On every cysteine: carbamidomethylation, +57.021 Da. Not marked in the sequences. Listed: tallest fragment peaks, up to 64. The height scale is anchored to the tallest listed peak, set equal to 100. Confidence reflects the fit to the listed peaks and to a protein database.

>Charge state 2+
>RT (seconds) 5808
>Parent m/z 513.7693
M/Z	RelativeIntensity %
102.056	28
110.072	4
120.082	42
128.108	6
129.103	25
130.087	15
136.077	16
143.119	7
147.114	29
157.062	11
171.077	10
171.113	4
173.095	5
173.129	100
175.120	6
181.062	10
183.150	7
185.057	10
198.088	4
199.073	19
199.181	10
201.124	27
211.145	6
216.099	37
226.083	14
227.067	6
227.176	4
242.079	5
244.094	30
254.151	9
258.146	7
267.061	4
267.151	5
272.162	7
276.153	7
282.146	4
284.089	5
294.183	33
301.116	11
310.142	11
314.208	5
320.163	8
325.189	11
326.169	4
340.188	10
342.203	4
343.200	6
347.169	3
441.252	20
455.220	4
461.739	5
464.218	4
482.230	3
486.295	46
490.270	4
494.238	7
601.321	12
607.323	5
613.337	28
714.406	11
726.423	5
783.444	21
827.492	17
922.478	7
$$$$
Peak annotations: 147.114 (y1) | 294.183 (y2) | 441.252 (y3) | 613.337 (y5) | 726.423 (y6) | 783.444 (y7) | 244.094 (b2) | 301.116 (b3) | 129.103 (y1-H2O) | 130.087 (y1-NH3) | 226.083 (b2-H2O) | 227.067 (b2-NH3) | 284.089 (b3-NH3) | 216.099 (a2) | 254.151 (GIT-H2O internal) | 272.162 (GIT internal) | 320.163 (TAF internal) | 343.200 (GITA internal) | 102.056 (imm(E)) | 120.082 (imm(F))
Ranked matches:
1) NEGITAFFK: high, 99%
Modified residues: none | Chemical formula: C48H71N11O14 | Monoisotopic mass: 1025.5182 Da | Precursor mass error: +5.7 ppm | Matched intensity: 45% | Bonds covered: 6 of 8 | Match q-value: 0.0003 | Protein's organism: Candida albicans | Measured neutral mass: 1025.524 Da | Stretches of unproven order: N1-E2, T5-A6
Further peaks fit a co-eluting peptide: SILLDPLEK (2+), giving 201.124 (b2) | 314.208 (b3) | 486.295 (y4) | 601.321 (y5) | 714.406 (y6) | 827.492 (y7)

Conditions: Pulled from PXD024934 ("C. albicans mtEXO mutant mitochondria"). Derived from Candida albicans. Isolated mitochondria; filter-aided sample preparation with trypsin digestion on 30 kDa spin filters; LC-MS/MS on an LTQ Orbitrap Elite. Experimental condition: material: isolated mitochondria; extract: FASP trypsin digest. The peptides come from proteins digested with trypsin. Run on LTQ Orbitrap Elite, fragmented with HCD.